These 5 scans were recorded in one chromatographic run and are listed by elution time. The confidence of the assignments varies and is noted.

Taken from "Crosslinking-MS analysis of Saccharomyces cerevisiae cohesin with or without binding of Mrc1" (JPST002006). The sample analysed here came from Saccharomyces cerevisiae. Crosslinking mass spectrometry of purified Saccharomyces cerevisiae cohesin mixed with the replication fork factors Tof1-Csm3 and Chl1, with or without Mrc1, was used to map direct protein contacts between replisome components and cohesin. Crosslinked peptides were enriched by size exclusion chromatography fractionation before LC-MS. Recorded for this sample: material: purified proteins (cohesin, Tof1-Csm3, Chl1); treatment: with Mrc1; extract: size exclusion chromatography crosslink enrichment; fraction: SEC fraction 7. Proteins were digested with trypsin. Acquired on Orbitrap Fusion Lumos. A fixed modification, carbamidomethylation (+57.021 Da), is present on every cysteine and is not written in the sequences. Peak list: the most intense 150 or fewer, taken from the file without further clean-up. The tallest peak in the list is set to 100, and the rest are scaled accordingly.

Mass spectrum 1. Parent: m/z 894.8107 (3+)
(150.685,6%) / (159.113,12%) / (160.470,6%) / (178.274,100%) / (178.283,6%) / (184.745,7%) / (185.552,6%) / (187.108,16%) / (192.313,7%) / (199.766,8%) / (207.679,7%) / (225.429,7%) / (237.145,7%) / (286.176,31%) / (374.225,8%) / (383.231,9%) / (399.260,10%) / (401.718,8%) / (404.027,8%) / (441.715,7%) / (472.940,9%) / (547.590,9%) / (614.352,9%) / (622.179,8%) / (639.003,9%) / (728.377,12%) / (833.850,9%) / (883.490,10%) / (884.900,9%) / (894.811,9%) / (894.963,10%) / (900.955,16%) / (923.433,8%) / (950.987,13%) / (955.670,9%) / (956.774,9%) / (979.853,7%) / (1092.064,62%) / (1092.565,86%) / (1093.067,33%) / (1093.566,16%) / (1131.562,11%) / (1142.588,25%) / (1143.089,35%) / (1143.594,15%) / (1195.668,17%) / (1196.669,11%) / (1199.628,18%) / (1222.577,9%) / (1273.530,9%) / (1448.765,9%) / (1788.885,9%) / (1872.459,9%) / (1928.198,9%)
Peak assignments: 1092.565 y22 2+ isotope, 1092.064 y22 2+, 1143.089 y23 2+ isotope, 1093.067 y22 2+ 2nd isotope, 286.176 b3, 1142.588 y23 2+, 1195.668 y12, 900.955 y18 2+, 187.108 b2, 1093.566 y22 2+ 3rd isotope, 1143.594 y23 2+ 2nd isotope, 159.113 a2, 1196.669 y12 isotope, 399.260 b4, 883.490 y9, 894.811 parent 3+, 383.231 int PSVV, 614.352 y6
Sequences that fit:
1) SVVITPSVVSSSESQPSKPTAPAAVEK (90%)
Modified residues: none | Backbone bonds with an ion: 8 of 26 | Protein match: Zillion different screens protein (ZDS2, A6ZLV5) | Species: Saccharomyces cerevisiae

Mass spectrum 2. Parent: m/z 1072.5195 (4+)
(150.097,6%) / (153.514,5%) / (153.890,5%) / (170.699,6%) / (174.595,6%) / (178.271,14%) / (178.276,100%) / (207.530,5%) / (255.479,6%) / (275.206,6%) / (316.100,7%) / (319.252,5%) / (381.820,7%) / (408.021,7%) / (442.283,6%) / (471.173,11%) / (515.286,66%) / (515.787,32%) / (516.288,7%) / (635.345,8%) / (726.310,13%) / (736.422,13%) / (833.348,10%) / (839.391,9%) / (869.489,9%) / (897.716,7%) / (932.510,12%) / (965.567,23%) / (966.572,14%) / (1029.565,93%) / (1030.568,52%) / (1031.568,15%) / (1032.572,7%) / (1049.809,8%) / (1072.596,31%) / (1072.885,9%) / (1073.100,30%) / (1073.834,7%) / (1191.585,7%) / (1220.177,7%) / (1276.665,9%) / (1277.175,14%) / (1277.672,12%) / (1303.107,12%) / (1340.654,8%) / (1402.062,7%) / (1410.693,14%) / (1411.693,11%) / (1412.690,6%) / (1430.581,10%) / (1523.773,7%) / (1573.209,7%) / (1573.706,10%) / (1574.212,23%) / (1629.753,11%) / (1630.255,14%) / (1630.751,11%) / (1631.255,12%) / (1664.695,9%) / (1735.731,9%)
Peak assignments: 1029.565 y9, 515.286 y9 2+, 1030.568 y9 isotope, 515.787 y9 2+ isotope, 965.567 y9-CH4SO, 1574.212 b28 2+ 2nd isotope, 1031.568 y9 2nd isotope, 1277.175 y23 2+ isotope, 1630.255 b29 2+ isotope, 966.572 y9-CH4SO isotope, 726.310 b6, 1277.672 y23 2+ 2nd isotope, 932.510 y8, 1631.255 b29 2+ 3rd isotope, 1629.753 b29 2+, 471.173 int PDEE, 1630.751 b29 2+ 2nd isotope, 1430.581 b12, 1573.706 b28 2+ isotope, 1276.665 y23 2+, 1664.695 b14, 1735.731 b15, 839.391 b7, 635.345 y5, 1573.209 b28 2+, 1032.572 y9 3rd isotope, 516.288 y9 2+ 2nd isotope
Sequences that fit:
1) YGEYNVLNNESM(+15.99)YAAPASQFKPIPDEEALPPSILLDM(+15.99)K (60%)
2) anything else (40%)

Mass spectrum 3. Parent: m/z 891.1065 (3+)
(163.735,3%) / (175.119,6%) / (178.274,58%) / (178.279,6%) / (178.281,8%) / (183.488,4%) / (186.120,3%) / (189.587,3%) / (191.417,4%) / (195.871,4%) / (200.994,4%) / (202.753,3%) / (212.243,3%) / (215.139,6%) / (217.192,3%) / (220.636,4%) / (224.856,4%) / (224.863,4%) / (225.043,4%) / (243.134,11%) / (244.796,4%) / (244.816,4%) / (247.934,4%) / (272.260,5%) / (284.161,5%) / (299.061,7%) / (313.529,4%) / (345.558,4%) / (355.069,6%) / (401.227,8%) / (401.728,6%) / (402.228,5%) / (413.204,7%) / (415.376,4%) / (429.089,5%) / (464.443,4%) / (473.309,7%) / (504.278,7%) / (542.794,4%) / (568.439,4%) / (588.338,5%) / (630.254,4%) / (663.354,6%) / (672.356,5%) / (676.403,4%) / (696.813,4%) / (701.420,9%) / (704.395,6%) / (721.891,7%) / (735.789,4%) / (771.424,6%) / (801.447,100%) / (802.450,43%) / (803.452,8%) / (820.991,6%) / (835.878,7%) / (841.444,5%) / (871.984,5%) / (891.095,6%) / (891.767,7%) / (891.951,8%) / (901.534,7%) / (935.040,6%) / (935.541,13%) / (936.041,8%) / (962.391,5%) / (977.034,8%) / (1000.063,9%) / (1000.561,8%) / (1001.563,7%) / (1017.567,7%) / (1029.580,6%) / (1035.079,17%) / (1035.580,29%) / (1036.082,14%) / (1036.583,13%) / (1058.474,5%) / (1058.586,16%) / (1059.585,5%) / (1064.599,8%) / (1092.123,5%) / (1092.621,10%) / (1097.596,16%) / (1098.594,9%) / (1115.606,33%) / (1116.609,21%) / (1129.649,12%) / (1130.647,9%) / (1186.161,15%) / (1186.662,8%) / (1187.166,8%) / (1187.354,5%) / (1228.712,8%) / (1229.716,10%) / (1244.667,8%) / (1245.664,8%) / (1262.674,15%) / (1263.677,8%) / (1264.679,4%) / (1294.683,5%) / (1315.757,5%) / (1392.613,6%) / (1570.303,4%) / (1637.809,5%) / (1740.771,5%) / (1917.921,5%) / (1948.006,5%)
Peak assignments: 801.447 y7, 802.450 y7 isotope, 1115.606 y11, 1116.609 y11 isotope, 1097.596 y11-H2O, 1058.586 y10, 1262.674 y12, 1098.594 y11-H2O isotope, 1244.667 y12-H2O, 401.227 y7 2+, 1263.677 y12 isotope, 1245.664 y12-H2O isotope, 803.452 y7 2nd isotope, 504.278 y4, 175.119 y1, 704.395 y6, 401.728 y7 2+ isotope, 1392.613 b14-NH3, 1059.585 y10 isotope, 402.228 y7 2+ 2nd isotope, 1264.679 y12 2nd isotope
Sequences that fit:
1) MNNGGVVTGDYTSLFGGSIPSIESIR (90%)
Modified residues: none | Backbone bonds with an ion: 7 of 25 | Protein match: Topoisomerase 1-associated factor 1 (TOF1, P53840) | Species: Saccharomyces cerevisiae

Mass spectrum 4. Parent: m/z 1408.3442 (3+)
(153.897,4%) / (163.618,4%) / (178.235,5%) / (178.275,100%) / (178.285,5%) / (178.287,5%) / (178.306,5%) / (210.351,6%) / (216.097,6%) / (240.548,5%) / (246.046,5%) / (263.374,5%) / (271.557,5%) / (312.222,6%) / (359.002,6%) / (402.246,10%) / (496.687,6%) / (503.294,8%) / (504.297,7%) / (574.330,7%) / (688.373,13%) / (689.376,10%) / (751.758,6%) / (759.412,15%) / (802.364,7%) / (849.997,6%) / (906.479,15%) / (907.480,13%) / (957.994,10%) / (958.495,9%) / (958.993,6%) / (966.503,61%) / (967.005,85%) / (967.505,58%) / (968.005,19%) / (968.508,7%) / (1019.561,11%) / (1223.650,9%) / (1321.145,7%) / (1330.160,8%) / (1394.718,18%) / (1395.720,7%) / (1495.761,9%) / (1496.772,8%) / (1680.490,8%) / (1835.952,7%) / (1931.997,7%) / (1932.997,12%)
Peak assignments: 967.005 y18 2+ isotope, 966.503 y18 2+, 967.505 y18 2+ 2nd isotope, 968.005 y18 2+ 3rd isotope, 1394.718 y13, 906.479 y8, 759.412 y7, 907.480 y8 isotope, 688.373 y6, 1932.997 y18 isotope, 1019.561 y9, 957.994 y18-NH3 2+, 689.376 y6 isotope, 402.246 y3, 958.495 y18-NH3 2+ isotope, 1223.650 y11, 1495.761 y14, 1496.772 y14 isotope, 503.294 y4, 1395.720 y13 isotope, 1931.997 y18, 574.330 y5, 958.993 y18-NH3 2+ 2nd isotope
Sequences that fit:
1) VAVPILDENDNTNGNGPNDIDNPPELTGNGFLFANATLNR (90%)
Modified residues: none | Backbone bonds with an ion: 11 of 39 | Protein match: Mediator of replication checkpoint protein 1 (MRC1, P25588) | Species: Saccharomyces cerevisiae

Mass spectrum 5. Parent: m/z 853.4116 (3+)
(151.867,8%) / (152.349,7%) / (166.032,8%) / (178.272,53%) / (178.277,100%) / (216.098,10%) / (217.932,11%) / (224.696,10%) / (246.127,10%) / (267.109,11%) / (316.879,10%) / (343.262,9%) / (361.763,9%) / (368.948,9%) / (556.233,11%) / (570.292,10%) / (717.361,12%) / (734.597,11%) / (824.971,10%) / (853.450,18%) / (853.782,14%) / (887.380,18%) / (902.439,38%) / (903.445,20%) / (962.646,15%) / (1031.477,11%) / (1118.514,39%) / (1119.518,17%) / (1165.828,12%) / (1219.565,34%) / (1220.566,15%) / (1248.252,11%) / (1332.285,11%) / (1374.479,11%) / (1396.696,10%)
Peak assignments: 1118.514 y9, 902.439 y7, 1219.565 y10, 903.445 y7 isotope, 1119.518 y9 isotope, 1220.566 y10 isotope, 717.361 y5, 1031.477 y8, 570.292 y4
Sequences that fit:
1) VSQFLYCLTNLTSEGQFFFEK (90%)
Modified residues: only the fixed ones | Backbone bonds with an ion: 6 of 20 | Protein match: ATP-dependent DNA helicase CHL1 (CHL1, P22516) | Species: Saccharomyces cerevisiae